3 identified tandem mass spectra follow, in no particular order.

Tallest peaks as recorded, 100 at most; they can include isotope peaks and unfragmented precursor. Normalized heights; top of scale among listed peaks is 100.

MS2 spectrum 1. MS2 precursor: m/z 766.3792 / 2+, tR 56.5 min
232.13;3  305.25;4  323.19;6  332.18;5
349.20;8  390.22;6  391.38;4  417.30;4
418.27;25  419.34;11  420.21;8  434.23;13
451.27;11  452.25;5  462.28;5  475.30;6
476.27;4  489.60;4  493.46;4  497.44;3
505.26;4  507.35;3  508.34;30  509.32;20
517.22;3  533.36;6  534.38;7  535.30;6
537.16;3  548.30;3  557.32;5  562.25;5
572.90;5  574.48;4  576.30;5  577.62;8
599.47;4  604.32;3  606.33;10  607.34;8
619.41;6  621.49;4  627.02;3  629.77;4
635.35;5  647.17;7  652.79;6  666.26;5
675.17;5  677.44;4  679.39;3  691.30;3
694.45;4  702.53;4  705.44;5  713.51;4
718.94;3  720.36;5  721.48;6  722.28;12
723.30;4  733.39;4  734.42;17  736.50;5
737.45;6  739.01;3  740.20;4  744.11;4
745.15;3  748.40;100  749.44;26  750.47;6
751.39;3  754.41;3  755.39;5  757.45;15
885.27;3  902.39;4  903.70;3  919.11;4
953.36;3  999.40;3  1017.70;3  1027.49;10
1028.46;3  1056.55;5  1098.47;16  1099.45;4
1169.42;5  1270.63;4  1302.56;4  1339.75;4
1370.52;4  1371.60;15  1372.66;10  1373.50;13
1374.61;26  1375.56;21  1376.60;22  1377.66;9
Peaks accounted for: 533.36 (y5); 1027.49 (y9); 1098.47 (y10 +A); 434.23 (b1 +(tmtpro)-E); 505.26 (b2 +A); 562.25 (b3 +G); 722.28 (b4 +C(cam)); 885.27 (b5 +Y); 999.40 (b6 +N); 1056.55 (b7 +G); 1169.42 (b8 +I); 1270.63 (b9 +T); 953.36 (y8-NH3); 1339.75 (b10-H2O); 534.38 (a3); 757.45 (prec-H2O++); 723.30 (b4 M+1); 1099.45 (y10 M+1)
Shortlist:
1. (tmtpro)-EAGC(cam)YNGITSR 0.90
Order not shown by the fragments: S10-R11

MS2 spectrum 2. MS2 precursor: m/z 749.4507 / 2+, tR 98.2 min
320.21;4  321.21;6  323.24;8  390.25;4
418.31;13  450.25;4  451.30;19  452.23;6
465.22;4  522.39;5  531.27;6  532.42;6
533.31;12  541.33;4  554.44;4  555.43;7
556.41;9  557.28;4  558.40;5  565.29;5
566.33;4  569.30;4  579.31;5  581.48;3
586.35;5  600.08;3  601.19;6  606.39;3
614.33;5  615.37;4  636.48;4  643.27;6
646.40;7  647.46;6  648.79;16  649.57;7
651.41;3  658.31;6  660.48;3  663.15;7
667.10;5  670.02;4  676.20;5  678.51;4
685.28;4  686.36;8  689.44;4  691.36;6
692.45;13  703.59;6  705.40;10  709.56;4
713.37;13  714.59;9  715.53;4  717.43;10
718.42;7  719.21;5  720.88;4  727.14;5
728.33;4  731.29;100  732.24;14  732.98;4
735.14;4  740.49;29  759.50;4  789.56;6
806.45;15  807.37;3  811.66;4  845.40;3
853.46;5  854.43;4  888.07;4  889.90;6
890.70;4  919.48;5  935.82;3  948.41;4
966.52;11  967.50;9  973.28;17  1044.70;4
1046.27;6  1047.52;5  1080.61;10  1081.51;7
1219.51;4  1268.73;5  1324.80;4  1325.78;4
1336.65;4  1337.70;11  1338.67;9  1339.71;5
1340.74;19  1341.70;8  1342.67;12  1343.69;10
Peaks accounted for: 451.30 (y1 +K(tmtpro)); 579.31 (y2 +Q); 692.45 (y3 +I); 967.50 (y5 +C(cam)D); 1080.61 (y6 +L); 418.31 (b1 +(tmtpro)-I); 691.36 (b3 +LC(cam)); 806.45 (b4 +D); 919.48 (b5 +I); 1047.52 (b6 +Q); 390.25 (a1); 740.49 (prec-H2O++); 452.23 (y1 M+1); 807.37 (b4 M+1); 1081.51 (y6 M+1)
Shortlist:
1. (tmtpro)-ILC(cam)DIQK(tmtpro) 0.98
Order not shown by the fragments: none

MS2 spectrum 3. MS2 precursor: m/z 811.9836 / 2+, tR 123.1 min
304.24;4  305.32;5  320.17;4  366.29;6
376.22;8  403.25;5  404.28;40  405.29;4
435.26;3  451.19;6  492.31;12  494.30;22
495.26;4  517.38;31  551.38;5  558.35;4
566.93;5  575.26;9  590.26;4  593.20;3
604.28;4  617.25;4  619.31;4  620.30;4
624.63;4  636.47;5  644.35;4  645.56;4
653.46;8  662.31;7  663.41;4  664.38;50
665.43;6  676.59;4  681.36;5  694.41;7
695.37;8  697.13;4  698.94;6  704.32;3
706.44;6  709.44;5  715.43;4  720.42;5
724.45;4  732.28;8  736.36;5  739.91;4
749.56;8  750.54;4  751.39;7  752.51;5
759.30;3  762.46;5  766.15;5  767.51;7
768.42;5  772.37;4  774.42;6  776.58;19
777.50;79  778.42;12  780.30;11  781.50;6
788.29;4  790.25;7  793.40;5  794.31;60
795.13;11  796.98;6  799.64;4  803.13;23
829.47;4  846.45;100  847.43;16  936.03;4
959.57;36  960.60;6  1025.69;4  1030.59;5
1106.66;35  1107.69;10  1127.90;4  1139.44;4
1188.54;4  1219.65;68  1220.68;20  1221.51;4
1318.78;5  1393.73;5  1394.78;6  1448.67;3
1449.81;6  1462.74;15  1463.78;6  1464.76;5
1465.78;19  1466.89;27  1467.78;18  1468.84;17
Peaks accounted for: 575.26 (y5); 662.31 (y6 +S); 846.45 (y8 +PS); 959.57 (y9 +I); 1106.66 (y10 +F); 1219.65 (y11 +L); 404.28 (b1 +(tmtpro)-V); 517.38 (b2 +L); 664.38 (b3 +F); 777.50 (b4 +I); 304.24 (y2-H2O); 403.25 (y3-H2O); 558.35 (y5-NH3); 644.35 (y6-H2O); 829.47 (y8-NH3); 1030.59 (b7-H2O); 376.22 (a1); 636.47 (a3); 749.56 (a4); 803.13 (prec-H2O++); 405.29 (b1 M+1); 663.41 (y6 M+1); 665.43 (b3 M+1); 778.42 (b4 M+1); 847.43 (y8 M+1); 960.60 (y9 M+1); 1107.69 (y10 M+1); 1220.68 (y11 M+1)
Shortlist:
1. (tmtpro)-VLFIPSSPGVFR 0.99
Order not shown by the fragments: P5-S6, P8-R12

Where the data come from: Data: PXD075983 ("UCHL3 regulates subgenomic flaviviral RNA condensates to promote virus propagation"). The origin of the sample is Homo sapiens. Experimental condition: strain: HEK293; material: streptavidin pulldown of cell lysate; extract: biotinylated proteins (BASU proximity labelling, streptavidin enrichment); mixed conditions: ZIKV sfRNA-BoxB or control RNA motif, Zika virus or mock infection. Digestion of the proteins employed trypsin. MS2 spectra: CID, acquired on Q Exactive HF. Fragments were measured at unit resolution, so match them within 0.5 m/z.